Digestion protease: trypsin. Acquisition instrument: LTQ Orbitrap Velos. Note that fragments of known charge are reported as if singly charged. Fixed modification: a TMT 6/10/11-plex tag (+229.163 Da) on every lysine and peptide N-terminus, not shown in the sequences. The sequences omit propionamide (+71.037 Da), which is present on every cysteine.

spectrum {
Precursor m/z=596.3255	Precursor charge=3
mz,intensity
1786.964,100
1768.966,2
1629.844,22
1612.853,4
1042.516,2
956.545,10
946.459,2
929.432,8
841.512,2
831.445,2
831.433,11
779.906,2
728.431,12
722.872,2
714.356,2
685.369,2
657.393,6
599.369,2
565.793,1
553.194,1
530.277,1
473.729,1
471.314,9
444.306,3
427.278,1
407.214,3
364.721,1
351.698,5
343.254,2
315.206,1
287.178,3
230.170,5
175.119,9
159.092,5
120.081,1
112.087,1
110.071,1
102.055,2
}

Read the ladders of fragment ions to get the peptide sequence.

Precursor m/z 596.3255 at 3+ works out to 1785.955 Da neutral mass.

y ladder, read from the C-terminal end, beginning with water plus a proton (19.018):
y1 175.119: +156.101 = R
y3 444.306: +269.187 = tentatively L/I + R, order unknown
y? 831.433: +387.127 = unidentified residues
y? 946.459: +115.026 = D
From the end of the y ladder to the whole peptide (MH+): 840.50 = unidentified residues

b series, read from the N-terminus, beginning at a proton (1.007):
b1 343.254: +342.247 = L/I with the terminal +229.16
b2 471.314: +128.060 = Q
b3 657.393: +186.079 = W
b4 728.431: +71.038 = A
b5 841.512: +113.081 = L/I
b6 956.545: +115.033 = D
b? 1612.853: +656.308 = unidentified residues
(MH+ - H2O) less the final b ion: 156.10 = R

Combined: LQWALD{387.127}{269.187}R. These steps give only the mass of each gap. Leu and Ile weigh the same, so both are written L.

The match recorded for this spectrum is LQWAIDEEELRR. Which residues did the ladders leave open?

EEE weighs 387.128, for the gap of 387.127.
LR weighs 269.185, for the gap of 269.187.
Peptide mass: 1785.958 Da (calculated).

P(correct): 99%
Interpreted peaks:
- 175.119: y1 +R
- 444.306: y3 +LR
- 287.178: y4 2+ +E
- 351.698: y5 2+ +E
- 831.433: y6 +E
- 946.459: y7 +D
- 473.729: y7 2+
- 530.277: y8 2+ +I
- 565.793: y9 2+ +A
- 722.872: y11 2+ +QW
- 343.254: b1 +L
- 471.314: b2 +Q
- 657.393: b3 +W
- 728.431: b4 +A
- 841.512: b5 +I
- 956.545: b6 +D
- 1612.853: b11
- 427.278: y3-NH3
- 685.369: y5-NH3
- 407.214: y6-H2O 2+
- 929.432: y7-NH3
- 1042.516: y8-NH3
- 714.356: y11-NH3 2+
- 1786.964: prec
- 102.055: imm E
- 112.087: imm R-NH3
- 159.092: imm W
- 230.170: cleaved tag